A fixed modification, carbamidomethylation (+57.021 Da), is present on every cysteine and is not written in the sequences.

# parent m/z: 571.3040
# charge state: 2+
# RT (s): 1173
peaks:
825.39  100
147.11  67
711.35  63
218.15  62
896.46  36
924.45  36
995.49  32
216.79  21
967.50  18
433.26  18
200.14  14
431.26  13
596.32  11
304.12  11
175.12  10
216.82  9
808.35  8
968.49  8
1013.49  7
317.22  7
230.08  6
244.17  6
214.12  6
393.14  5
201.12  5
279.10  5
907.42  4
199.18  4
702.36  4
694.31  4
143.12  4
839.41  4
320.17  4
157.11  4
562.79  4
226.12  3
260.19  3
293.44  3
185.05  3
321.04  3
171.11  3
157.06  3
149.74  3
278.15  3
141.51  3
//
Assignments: 147.11 [y1], 218.15 [y2], 317.22 [y3], 431.26 [y4], 320.17 [b2], 433.26 [b3], 596.32 [b4], 711.35 [b5], 825.39 [b6], 924.45 [b7], 995.49 [b8], 200.14 [y2-H2O], 201.12 [y2-NH3], 694.31 [b5-NH3], 896.46 [a7], 967.50 [a8], 562.79 [parent-NH3++], 143.12 [int(VA-CO)], 171.11 [int(VA)], 214.12 [int(NV)], 230.08 [int(DN)], 279.10 [int(YD)], 393.14 [int(YDN)]
Shortlist:
- RYIYDNVAK - 0.99
PTMs: none
Theoretical neutral mass: 1140.5928 Da
Bonds covered: 7 of 8
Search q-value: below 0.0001
Protein match: Reticulocalbin-1 (RCN1, G3N2L2)
Protein positions: 114-122
Species: Bos taurus
Residues the ladder does not order: R1-Y2

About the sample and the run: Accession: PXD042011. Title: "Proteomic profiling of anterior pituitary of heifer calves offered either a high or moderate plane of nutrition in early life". Organism of origin: Bos taurus. Experimental condition: material: anterior pituitary; time: 21 weeks of age. For digestion, trypsin was used. The spectra come from Q Exactive HF, and fragmentation was by HCD.